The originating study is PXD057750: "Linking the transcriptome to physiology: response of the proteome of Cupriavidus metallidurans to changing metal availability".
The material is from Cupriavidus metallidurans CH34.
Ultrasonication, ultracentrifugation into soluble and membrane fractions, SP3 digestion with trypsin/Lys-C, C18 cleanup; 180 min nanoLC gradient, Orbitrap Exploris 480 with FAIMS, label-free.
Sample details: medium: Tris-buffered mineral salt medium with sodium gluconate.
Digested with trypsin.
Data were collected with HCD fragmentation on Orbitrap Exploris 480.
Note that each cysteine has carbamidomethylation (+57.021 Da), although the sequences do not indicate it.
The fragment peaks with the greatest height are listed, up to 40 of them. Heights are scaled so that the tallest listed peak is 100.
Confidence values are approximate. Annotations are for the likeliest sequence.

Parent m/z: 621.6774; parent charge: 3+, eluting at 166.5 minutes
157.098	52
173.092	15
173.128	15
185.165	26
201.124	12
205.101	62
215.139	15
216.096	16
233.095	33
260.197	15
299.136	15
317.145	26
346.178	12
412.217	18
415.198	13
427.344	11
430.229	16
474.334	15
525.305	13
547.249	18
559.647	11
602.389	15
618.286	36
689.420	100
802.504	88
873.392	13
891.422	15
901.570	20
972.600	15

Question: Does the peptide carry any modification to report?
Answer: No.

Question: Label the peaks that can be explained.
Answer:
| m/z | ion |
|---|---|
| 260.197 | y2 +LK |
| 474.334 | y4 +TL |
| 602.389 | y5 +Q |
| 689.420 | y6 +S |
| 802.504 | y7 +I |
| 901.570 | y8 +V |
| 972.600 | y9 +A |
| 233.095 | b2 +TM |
| 346.178 | b3 +L |
| 891.422 | b8 |
| 415.198 | b4-H2O |
| 873.392 | b8-H2O |
| 205.101 | a2 |
| 173.128 | LS-CO internal |
| 201.124 | LS internal |
| 215.139 | TL internal |
| 216.096 | SQ internal |
| 299.136 | SQT-H2O internal |
| 317.145 | SQT internal |
| 430.229 | ISQT internal |

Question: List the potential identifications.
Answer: TMLSESLEAVISQTLLK, probability 99%

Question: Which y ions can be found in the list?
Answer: y2, y4, y5, y6, y7, y8 and y9.

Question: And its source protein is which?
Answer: PilT, Type IV pilus twitching motility protein (pilT, Q1LJ67), residues 254 to 270.